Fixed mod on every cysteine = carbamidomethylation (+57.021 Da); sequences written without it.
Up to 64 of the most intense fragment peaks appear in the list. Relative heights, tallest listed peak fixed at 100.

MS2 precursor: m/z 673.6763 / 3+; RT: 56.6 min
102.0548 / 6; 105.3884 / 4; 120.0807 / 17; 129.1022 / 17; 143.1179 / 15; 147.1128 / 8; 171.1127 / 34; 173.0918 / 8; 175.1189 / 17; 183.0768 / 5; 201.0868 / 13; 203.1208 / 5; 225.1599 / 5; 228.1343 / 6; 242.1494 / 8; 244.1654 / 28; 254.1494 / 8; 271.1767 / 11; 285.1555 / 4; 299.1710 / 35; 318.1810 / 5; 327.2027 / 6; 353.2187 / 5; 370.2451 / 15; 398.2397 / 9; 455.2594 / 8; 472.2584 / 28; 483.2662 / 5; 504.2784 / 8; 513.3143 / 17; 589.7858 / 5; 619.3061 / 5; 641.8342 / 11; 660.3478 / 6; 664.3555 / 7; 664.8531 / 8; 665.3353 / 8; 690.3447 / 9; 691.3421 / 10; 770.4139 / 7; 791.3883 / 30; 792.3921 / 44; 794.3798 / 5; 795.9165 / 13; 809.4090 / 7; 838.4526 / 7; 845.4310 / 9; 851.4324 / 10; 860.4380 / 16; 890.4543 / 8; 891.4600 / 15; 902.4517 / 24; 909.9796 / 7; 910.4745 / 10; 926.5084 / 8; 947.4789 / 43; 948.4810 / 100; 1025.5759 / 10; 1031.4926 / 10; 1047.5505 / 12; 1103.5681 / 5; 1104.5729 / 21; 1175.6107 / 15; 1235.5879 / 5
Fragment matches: 147.1128 y1; 483.2662 y5; 770.4139 y8; 926.5084 y10; 1025.5759 y11; 795.9165 y16²⁺; 860.4380 y17²⁺; 909.9796 y18²⁺; 201.0868 b2; 129.1022 y1-H2O; 851.4324 y17-H2O²⁺; 183.0768 b2-H2O; 102.0548 a1; 173.0918 a2; 910.4745 y18²⁺ 13C
Potential peptides:
* EAVEN[Deamidated]DVHVVGVSSLAAGHK (prob. 85%)
* anything else (prob. 15%)
Calculated mass: 2018.0069 Da
Precursor mass error: +0.1 ppm
Backbone bonds with an ion: 8 of 19
Neutral mass: 2018.007 Da
Residues whose order the peaks leave open: E1-A2, N5-V9, G11-V12, S13-L15, A16-H19

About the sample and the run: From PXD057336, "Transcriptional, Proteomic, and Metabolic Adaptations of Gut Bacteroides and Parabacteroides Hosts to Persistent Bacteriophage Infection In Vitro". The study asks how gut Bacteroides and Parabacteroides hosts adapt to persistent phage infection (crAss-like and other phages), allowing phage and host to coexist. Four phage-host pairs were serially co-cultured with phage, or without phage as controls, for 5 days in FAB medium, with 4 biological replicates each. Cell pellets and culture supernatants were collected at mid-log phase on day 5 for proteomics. Proteolytic enzyme: trypsin. Fragmentation: HCD; instrument: Orbitrap Exploris 480.